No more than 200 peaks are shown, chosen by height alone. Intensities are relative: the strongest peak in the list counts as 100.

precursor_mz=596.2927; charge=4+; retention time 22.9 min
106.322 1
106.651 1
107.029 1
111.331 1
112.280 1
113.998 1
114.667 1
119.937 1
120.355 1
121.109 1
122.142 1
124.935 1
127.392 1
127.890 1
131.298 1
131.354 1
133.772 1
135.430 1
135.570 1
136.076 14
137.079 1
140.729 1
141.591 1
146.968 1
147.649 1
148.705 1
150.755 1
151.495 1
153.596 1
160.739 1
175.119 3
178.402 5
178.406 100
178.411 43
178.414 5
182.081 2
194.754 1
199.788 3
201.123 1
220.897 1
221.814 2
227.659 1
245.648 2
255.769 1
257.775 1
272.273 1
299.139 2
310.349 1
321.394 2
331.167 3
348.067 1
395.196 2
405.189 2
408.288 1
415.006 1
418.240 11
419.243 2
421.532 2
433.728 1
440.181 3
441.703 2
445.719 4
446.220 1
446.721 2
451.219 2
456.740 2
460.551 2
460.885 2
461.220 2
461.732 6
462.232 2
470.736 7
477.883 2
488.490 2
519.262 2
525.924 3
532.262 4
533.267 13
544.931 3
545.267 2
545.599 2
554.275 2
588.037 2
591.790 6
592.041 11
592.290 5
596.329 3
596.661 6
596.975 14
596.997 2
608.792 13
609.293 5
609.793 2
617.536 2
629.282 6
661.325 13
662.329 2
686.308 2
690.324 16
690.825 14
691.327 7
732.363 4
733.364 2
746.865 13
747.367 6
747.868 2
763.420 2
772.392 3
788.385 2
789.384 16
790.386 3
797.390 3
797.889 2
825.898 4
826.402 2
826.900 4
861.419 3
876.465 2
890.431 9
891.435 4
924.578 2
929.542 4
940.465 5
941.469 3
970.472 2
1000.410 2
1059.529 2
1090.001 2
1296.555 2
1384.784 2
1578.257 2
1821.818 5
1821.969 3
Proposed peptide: RM(+15.99)TSHPTLP(+15.99)YYLTGAQDGSVR (60%); none of these (40%)
Observed mass: 2381.142 Da
Explained peaks: 690.324 [b_11++], 789.384 [y_8+], 690.825 [b_11++ 13C], 136.076 [Imm-Y], 661.325 [y_6+], 533.267 [y_5+], 746.865 [b_12++], 608.792 [b_10++], 592.041 [prec-NH3++++], 418.240 [y_4+], 890.431 [y_9+], 470.736 [b_8++], 691.327 [b_11++ 13C2], 591.790 [prec-H2O++++], 747.367 [b_12++ 13C], 629.282 [b_5+], 461.732 [b_8-H2O++], 609.293 [b_10++ 13C], 940.465 [b_8+], 592.290 [prec-NH3++++ 13C], 732.363 [y_7+], 891.435 [y_9+ 13C], 445.719 [y_9++], 826.900 [b_14++ 13C2], 825.898 [b_14++], 175.119 [y_1+], 790.386 [y_8+ 13C], 440.181 [internal P(+15.99)YY], 861.419 [b_15++], 941.469 [b_8+ 13C], 331.167 [y_6++], 797.390 [b_13++], 662.329 [y_6+ 13C], 462.232 [b_8-H2O++ 13C], 733.364 [y_7+ 13C], 460.551 [b_11+++], 395.196 [y_8++], 826.402 [b_14++ 13C], 747.868 [b_12++ 13C2], 460.885 [b_11+++ 13C], 788.385 [b_13-H2O++], 797.889 [b_13++ 13C], 609.793 [b_10++ 13C2], 405.189 [b_3+], 876.465 [b_8-CH4SO+], 419.243 [y_4+ 13C], 461.220 [b_11+++ 13C2], 446.721 [y_9++ 13C2], 446.220 [y_9++ 13C], 137.079 [Imm-Y 13C]

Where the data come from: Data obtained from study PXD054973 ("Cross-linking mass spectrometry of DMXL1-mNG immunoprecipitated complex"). Derived from Homo sapiens. Cross-linking mass spectrometry was used to capture protein interactions within the DMXL1 complex, which relates to V-ATPase. DMXL1 tagged with mNeonGreen was affinity-purified from U2OS cells and the immune complexes were cross-linked on beads with DSSO. Recorded for this sample: strain: U2OS; material: cells; genotype: DMXL1-mNeonGreen tagged; extract: anti-mNeonGreen immunoprecipitate, DSSO cross-linked peptides. Proteolytic enzyme: trypsin. Acquired on Orbitrap Fusion Lumos with HCD.